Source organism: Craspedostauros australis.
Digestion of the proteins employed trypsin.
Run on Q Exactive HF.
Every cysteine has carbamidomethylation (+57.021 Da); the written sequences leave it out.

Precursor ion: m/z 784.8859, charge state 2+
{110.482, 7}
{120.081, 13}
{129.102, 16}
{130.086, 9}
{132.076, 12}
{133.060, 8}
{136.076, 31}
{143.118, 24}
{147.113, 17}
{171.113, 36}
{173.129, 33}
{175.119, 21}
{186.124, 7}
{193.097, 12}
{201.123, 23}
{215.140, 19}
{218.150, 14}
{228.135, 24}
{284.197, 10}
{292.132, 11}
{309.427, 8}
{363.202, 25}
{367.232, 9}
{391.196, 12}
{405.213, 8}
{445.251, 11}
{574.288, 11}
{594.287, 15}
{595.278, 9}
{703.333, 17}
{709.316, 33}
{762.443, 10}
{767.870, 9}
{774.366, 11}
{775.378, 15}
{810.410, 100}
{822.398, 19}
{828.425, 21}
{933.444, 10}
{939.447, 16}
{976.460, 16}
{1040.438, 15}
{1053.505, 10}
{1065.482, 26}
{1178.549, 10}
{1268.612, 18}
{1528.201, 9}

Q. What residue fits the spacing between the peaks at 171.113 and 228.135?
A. The difference is 57.022, which corresponds to glycine (G), residue mass 57.021.

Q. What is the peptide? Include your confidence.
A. VAGYIDQLDNFDAK
Confidence in the match: 99%

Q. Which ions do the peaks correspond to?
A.
147.113,y_1 +K
218.150,y_2 +A
594.287,y_5 +NFD
709.316,y_6 +D
822.398,y_7 +L
1065.482,y_9 +DQ
171.113,b_2 +VA
228.135,b_3 +G
391.196,b_4 +Y
129.102,y_1-18
130.086,y_1-17
201.123,y_2-17
143.118,a_2
363.202,a_4
405.213,int AGYI
120.081,Imm-F
136.076,Imm-Y

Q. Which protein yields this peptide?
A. Clathrin heavy chain (CAUS1442_LOCUS6088, A0A7R9WU44), residues 142 to 155.

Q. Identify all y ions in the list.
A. y1, y2, y5, y6, y7 and y9.

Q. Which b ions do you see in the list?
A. b2, b3 and b4.

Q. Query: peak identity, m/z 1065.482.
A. At m/z 1065.482 the ion is y_9, which denotes the last 9 residues (DQLDNFDAK), charge 1+.